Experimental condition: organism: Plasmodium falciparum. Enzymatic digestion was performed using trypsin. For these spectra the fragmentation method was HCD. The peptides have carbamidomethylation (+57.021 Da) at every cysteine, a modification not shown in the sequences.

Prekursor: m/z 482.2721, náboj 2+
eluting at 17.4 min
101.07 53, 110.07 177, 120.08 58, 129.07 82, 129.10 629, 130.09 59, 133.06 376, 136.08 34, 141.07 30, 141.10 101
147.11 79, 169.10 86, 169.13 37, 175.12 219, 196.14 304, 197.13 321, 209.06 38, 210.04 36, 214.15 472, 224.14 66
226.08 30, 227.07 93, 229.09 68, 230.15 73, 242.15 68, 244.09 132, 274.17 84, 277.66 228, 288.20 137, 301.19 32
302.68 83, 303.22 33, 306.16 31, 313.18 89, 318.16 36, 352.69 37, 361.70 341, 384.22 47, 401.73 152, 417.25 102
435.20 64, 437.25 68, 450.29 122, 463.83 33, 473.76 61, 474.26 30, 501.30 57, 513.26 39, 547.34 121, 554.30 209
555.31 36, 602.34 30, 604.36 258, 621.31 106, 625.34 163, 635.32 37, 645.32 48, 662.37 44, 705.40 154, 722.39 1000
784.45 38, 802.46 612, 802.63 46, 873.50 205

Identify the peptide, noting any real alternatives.
- QLPAHELR - very strong

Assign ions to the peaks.
722.39,y6
214.15,a2
361.70,y6++
277.66,y4++
175.12,y1
554.30,y4
110.07,imm(H)
625.34,y5
288.20,y2
417.25,y3
313.18,y5++
242.15,b2
224.14,b2-H2O
435.20,internal-PAHE
101.07,a1
352.69,y6-H2O++
306.16,internal-PAH
Probably mixed in: DQTTKAPTGPFKR (3+), giving b2 244.09, y2 303.22, y3 450.29, y4 547.34, y5 604.36, b6 645.32, y6 705.40, y7 802.46, y8 873.50